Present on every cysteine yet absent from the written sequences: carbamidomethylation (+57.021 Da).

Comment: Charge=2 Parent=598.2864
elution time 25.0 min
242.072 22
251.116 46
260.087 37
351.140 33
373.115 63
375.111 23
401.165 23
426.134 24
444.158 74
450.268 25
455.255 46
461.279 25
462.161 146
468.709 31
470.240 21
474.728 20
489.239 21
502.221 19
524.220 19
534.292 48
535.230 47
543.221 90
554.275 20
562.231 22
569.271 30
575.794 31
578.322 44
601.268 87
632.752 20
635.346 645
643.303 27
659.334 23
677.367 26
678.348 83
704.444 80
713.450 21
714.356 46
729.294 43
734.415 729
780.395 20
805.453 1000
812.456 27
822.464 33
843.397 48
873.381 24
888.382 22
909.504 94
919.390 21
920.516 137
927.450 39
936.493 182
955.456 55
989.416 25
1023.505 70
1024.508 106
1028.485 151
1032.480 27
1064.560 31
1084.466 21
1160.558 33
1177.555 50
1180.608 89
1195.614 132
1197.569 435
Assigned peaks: b3-H2O+ = 242.072, b3+ = 260.087, b4-H2O+ = 373.115, b5-H2O+ = 444.158, y4+ = 450.268, b5+ = 462.161, b6-H2O+ = 543.221, y5+ = 578.322, y6+ = 635.346, y7+ = 734.415, y8+ = 805.453, y9+ = 936.493
Suggested sequence: DGSMAVGQVGFK
Certainty: 99%
Modified residues: none
Formula: C51H82N14O17S
Intensity explained: 53%
Bond coverage: 6 of 11
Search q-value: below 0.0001
Precursor neutral mass: 1194.558 Da
Order not fixed by the main ion series: D1-S3, V9-K12

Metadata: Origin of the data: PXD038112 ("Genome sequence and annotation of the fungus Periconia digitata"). Source organism: Periconia digitata. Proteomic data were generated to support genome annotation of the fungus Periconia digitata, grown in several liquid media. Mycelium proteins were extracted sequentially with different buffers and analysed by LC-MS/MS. Conditions of this sample: strain: Y3 (CNCM I-4278); material: mycelium. For digestion, trypsin was used. Spectrometer: timsTOF Pro.